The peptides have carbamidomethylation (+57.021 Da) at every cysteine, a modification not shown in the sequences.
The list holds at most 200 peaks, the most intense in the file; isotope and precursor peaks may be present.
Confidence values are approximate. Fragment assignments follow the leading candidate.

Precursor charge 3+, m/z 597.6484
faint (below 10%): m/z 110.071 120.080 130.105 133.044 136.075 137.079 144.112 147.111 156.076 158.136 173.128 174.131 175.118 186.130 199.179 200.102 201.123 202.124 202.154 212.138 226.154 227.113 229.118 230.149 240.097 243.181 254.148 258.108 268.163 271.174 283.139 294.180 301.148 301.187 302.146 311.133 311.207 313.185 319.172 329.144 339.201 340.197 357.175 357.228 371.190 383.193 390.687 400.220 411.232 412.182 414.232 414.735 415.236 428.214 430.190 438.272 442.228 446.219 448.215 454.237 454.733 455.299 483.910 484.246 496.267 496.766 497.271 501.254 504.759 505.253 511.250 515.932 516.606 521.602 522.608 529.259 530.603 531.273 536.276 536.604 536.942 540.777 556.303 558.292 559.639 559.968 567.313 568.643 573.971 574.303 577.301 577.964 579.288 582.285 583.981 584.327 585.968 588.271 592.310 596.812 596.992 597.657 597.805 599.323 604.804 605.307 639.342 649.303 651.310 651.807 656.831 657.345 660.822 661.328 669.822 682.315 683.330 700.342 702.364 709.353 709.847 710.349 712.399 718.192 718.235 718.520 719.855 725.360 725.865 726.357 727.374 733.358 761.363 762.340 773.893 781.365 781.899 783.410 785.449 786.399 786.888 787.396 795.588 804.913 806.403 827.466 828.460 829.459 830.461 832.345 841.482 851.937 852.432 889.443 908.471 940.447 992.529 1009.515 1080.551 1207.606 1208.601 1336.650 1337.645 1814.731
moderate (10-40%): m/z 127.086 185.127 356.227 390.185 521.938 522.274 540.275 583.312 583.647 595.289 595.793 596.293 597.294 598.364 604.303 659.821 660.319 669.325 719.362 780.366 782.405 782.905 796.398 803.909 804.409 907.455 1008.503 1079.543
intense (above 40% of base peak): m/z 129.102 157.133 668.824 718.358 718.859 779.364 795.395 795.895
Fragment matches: 120.080 immonium F; 157.133 a2; 158.136 a2 13C; 175.118 y1; 185.127 b2; 186.130 b2 13C; 200.102 internal-QA; 201.123 internal-VE-28; 202.124 internal-VE-28 13C; 202.154 internal-TK-28; 212.138 internal-TK-18; 226.154 internal-KP; 229.118 internal-VE; 230.149 internal-TK; 240.097 internal-EQ-18; 243.181 internal-K[Carbamyl]V-28; 258.108 internal-EQ; 271.174 internal-K[Carbamyl]V; 283.139 internal-QAT-18; 301.148 internal-QAT; 301.187 internal-ATK; 302.146 y3-17; 311.133 internal-EQA-18; 313.185 internal-KPS; 319.172 y3; 329.144 internal-EQA; 339.201 b3-17; 356.227 b3; 357.175 internal-VEQ; 357.228 b3 13C; 390.185 y7^2; 390.687 y7^2 13C; 400.220 internal-K[Carbamyl]VE; 414.232 internal-TKPS; 428.214 internal-VEQA; 430.190 internal-EQAT; 438.272 b4-17; 448.215 y4; 454.237 y8^2; 455.299 b4; 504.759 y9^2; 531.273 y10-18^2; 536.276 y14^3; 540.275 y10^2; 540.777 y10^2 13C; 567.313 b5-17; 573.971 y15^3; 574.303 y15^3 13C; 595.289 y5; 595.793 y11-17^2; 596.293 y11-17^2 13C; 604.303 y11^2; 604.804 y11^2 13C; 605.307 y11^2 13C2; 659.821 y12-18^2; 660.319 y12-18^2 13C; 660.822 y12-18^2 13C2; 661.328 y12-18^2 13C3; 668.824 y12^2; 669.325 y12^2 13C; 669.822 y12^2 13C2; 682.315 y6; 709.353 y13-18^2; 709.847 y13-17^2; 710.349 y13-17^2 13C; 712.399 b6; 718.358 y13^2; 718.859 y13^2 13C; 719.362 y13^2 13C2; 761.363 y7-18; 762.340 y7-17; 779.364 y7; 780.366 y7 13C; 781.365 y7 13C2; 795.395 y14-17^2; 795.895 y14-17^2 13C; 796.398 y14-17^2 13C2; 803.909 y14^2; 804.409 y14^2 13C; 804.913 y14^2 13C2; 851.937 y15-17^2; 852.432 y15-17^2 13C; 889.443 y8-18; 907.455 y8; 1008.503 y9; 1009.515 y9 13C; 1079.543 y10; 1080.551 y10 13C; 1207.606 y11; 1208.601 y11 13C; 1336.650 y12; 1337.645 y12 13C
Candidates:
* AIK[Carbamyl]VEQATKPSFESGR 0.90
Formula: C77H127N23O26
Monoisotopic mass: 1789.9323 Da
Source protein: RNA-binding motif protein, X chromosome (RBMX, P38159)
Residues: 78-93
Protein's organism: Homo sapiens
Order not fixed by the main ion series: S14-G15

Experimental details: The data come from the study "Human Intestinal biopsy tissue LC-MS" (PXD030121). Organism: Homo sapiens. Sample details: material: colon biopsy tissue; clinical group: severe ulcerative colitis; treatment: none (no infliximab history). For digestion, trypsin was used. Which instrument and fragmentation? Orbitrap Exploris 480 and HCD.